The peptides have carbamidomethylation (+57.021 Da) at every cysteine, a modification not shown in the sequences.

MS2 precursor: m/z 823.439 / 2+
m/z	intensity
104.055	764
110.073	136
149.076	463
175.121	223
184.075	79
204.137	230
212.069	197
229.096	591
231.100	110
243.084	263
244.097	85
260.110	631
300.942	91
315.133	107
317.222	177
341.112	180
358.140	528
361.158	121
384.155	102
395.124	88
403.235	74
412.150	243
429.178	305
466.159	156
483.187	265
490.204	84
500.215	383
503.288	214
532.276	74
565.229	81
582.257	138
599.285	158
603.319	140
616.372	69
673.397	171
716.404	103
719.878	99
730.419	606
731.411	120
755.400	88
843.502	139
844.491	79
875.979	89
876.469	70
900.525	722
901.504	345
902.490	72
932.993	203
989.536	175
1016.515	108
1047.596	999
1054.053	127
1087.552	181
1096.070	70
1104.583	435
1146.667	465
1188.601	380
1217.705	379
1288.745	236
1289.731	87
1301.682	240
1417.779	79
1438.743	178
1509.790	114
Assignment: NNEAAVFGIGGLGEIGK - 90%
Mods: none | Calculated monoisotopic mass: 1644.8471 Da | Explained intensity: 52% | Order not fixed by the main ion series: G13-E14, G16-K17
What each peak is:
- y2+, 204.137
- b2-NH3+, 212.069
- b2+, 229.096
- internal-NE, 244.097
- internal-NEA, 315.133
- y3+, 317.222
- b3-NH3+, 341.112
- b3+, 358.140
- b4-NH3+, 412.150
- b4+, 429.178
- b5-NH3+, 483.187
- b5+, 500.215
- y5+, 503.288
- b6-NH3+, 582.257
- b6+, 599.285
- y6+, 616.372
- y7+, 673.397
- y8+, 730.419
- y9+, 843.502
- y10+, 900.525
- y11+, 1047.596
- y12+, 1146.667
- y13+, 1217.705
- y14+, 1288.745
- y15+, 1417.779
Another precursor seems to contribute: MQTEINGAIAHLTADNALAEIDR [z=3] - y1+ 175.121, b2+ 260.110, b3+ 361.158, y3+ 403.235, b4+ 490.204, y4+ 532.276, y5+ 603.319, y6+ 716.404, y9+ 1016.515, y10+ 1087.552, y11+ 1188.601, y12+ 1301.682, y13+ 1438.743, y14+ 1509.790

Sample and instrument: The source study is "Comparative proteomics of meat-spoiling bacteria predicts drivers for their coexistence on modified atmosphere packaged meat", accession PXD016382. Sample conditions: material: bacterial cells; medium: meat simulation medium; time: exponential growth phase. The sample was digested using trypsin. Recorded with HCD fragmentation (instrument: Q Exactive HF-X).